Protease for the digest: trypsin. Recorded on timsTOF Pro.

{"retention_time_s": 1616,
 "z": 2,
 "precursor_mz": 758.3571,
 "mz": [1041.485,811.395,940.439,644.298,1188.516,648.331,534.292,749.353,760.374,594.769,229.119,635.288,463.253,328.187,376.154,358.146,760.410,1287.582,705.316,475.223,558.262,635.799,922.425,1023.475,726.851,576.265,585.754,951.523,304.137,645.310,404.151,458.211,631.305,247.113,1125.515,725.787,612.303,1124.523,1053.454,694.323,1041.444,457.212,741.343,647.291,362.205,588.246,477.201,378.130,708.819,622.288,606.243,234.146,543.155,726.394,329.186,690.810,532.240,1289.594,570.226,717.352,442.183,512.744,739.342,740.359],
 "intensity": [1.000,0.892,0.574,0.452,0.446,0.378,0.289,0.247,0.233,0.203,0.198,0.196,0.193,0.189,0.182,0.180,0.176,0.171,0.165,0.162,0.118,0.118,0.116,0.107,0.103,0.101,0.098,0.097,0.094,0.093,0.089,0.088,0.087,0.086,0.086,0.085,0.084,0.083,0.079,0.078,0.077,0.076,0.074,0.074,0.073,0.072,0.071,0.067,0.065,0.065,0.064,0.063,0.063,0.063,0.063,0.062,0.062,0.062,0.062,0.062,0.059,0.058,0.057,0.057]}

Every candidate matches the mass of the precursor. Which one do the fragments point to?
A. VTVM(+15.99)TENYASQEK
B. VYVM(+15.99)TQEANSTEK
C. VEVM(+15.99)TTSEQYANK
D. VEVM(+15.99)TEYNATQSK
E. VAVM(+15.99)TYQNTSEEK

D, namely VEVM(+15.99)TEYNATQSK. Looking at matched b and y ions, we get 1 for A, 2 for B, 11 for C, 19 for D and 1 for E.

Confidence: 99%
Fragment annotation: {"229.119": "b2", "234.146": "y2", "247.113": "int(VM(+15.99))", "328.187": "b3", "358.146": "int(EVM(+15.99)-H2O)", "362.205": "y3", "376.154": "int(EVM(+15.99))", "457.212": "b4-H2O", "463.253": "y4", "475.223": "b4", "477.201": "int(EVM(+15.99)T)", "534.292": "y5", "558.262": "b5-H2O", "576.265": "b5", "585.754": "y10-H2O++", "594.769": "y10++", "612.303": "y11-CH4SO++", "631.305": "y6-NH3", "635.288": "y11-H2O++", "644.298": "y11++", "648.331": "y6", "705.316": "b6", "708.819": "y12++", "749.353": "prec-H2O++", "811.395": "y7", "922.425": "y8-H2O", "940.439": "y8", "1023.475": "y9-H2O", "1041.485": "y9", "1053.454": "b9", "1124.523": "y10-CH4SO", "1188.516": "y10", "1287.582": "y11"}